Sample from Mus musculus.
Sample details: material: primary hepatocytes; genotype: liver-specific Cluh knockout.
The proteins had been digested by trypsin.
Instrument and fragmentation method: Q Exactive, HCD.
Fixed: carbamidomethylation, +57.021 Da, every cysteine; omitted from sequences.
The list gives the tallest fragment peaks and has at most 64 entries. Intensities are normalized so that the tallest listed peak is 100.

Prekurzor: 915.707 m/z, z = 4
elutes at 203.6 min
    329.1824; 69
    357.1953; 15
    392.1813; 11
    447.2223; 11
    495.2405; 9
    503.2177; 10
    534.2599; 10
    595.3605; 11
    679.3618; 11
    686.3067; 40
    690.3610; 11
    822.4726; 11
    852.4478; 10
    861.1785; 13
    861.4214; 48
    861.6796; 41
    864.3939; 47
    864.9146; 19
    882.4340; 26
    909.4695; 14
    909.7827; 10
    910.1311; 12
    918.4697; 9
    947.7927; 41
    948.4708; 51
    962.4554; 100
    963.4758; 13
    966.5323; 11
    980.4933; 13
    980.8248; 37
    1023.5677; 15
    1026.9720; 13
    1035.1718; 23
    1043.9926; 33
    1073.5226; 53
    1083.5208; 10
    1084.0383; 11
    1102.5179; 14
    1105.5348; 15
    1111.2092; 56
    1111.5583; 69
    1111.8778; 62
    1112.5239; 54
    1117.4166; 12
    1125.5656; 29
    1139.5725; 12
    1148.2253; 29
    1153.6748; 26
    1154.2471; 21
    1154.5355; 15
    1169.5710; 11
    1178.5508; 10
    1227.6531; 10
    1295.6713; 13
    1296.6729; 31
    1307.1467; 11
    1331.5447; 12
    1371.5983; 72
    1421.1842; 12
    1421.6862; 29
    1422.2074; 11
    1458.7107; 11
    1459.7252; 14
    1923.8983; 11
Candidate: SLQLDYVDLYLIHYPVPMKPGDNESPLDENGK
Confidence: highly likely
PTMs: none; Formula: C165H251N39O53S; Bond coverage: 15 of 31; Source protein: Aldo-keto reductase family 1, member C12 (Akr1c12, Q91X42); Precursor neutral mass: 3658.799 Da; Order not shown by the fragments: S1-Q3, Y10-I12, P15-V16, P17-K19, P20-D22, N23-S25, P26-D28, E29-K32
Fragment assignments:
- 329.1824: b3
- 357.1953: int PMK
- 392.1813: int LDY
- 447.2223: y4
- 686.3067: y13^2
- 864.3939: y16^2
- 909.4695: y24^3
- 947.7927: y25^3
- 962.4554: y18^2
- 963.4758: b25^3
- 980.8248: y26^3
- 1035.1718: y27^3
- 1043.9926: y19^2
- 1073.5226: y28^3
- 1102.5179: y10
- 1111.2092: y29^3
- 1112.5239: y20^2
- 1307.1467: y23^2
- 1371.5983: y13
- 1421.1842: y25^2
- 1421.6862: y25^2+i
- 1923.8983: y18